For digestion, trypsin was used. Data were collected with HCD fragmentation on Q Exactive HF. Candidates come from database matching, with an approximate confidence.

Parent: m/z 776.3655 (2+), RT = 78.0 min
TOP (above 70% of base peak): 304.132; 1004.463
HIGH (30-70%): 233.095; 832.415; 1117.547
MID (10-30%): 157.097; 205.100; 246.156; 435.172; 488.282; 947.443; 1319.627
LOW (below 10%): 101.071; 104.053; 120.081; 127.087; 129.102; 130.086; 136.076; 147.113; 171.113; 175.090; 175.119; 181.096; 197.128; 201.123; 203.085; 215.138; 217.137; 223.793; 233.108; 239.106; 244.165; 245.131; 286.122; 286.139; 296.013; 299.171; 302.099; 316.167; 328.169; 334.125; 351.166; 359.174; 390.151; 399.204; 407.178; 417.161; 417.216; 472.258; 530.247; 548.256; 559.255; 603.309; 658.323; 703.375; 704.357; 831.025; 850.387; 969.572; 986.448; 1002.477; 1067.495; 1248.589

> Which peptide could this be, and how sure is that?
TMAMIGDGATDLEAR [90%]

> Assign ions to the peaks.
104.05 = immonium M, 171.11 = int. IG, 175.09 = int. MA-CO, 175.12 = y(1), 203.09 = int. MA, 205.10 = a(2), 217.14 = int. MI-CO, 233.10 = b(2), 245.13 = int. MI, 246.16 = y(2), 286.12 = b(3)-H2O, 286.14 = int. IGD, 304.13 = b(3), 316.17 = int. AMI, 334.13 = int. MAM, 407.18 = a(4), 417.16 = b(4)-H2O, 435.17 = b(4), 488.28 = y(4), 530.25 = b(5)-H2O, 548.26 = b(5), 603.31 = y(5), 704.36 = y(6), 832.42 = y(8), 947.44 = y(9), 986.45 = y(10)-H2O, 1004.46 = y(10), 1117.55 = y(11), 1248.59 = y(12), 1319.63 = y(13)

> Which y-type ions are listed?
y1, y2, y4, y5, y6, y8, y9, y10, y11, y12 and y13.

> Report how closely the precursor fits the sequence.
Computed m/z 776.3607, giving +6.2 ppm error.

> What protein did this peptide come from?
Phosphoserine phosphatase, chloroplastic (PSP, O82796, Arabidopsis thaliana), residues 242 to 256 (not unique: other genes encoding it, 1).

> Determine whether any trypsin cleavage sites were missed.
The peptide contains none.